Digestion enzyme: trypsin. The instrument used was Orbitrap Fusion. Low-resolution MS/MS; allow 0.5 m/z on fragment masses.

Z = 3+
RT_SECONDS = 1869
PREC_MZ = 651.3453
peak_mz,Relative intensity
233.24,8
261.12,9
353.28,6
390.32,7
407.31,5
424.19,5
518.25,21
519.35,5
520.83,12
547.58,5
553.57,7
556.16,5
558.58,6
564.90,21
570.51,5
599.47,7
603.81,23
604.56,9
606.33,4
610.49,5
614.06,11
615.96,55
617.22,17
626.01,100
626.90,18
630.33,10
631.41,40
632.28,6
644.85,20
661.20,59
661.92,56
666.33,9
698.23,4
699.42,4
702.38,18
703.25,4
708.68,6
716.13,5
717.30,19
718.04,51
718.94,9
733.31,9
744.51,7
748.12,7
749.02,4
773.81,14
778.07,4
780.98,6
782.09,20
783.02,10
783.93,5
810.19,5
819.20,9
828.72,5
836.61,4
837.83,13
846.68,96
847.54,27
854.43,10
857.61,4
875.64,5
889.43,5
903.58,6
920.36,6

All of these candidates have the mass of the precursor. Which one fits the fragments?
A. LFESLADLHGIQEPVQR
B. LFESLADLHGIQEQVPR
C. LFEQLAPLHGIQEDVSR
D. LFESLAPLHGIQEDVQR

C, sequence LFEQLAPLHGIQEDVSR. Counting the matched b and y ions gives 7 for A, 7 for B, 18 for C and 8 for D.

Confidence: very strong, 99%
Fragment ions: 233.24 [a2], 261.12 [b2], 390.32 [b3], 518.25 [b4], 519.35 [b4 13C], 520.83 [y9++], 564.90 [y15+++], 610.49 [b11++], 626.01 [y11++], 631.41 [b5], 632.28 [b5 13C], 661.20 [y12++], 702.38 [b6], 703.25 [b6 13C], 718.04 [y13++], 733.31 [y6], 782.09 [y14++], 846.68 [y15++], 889.43 [b16++], 903.58 [y8]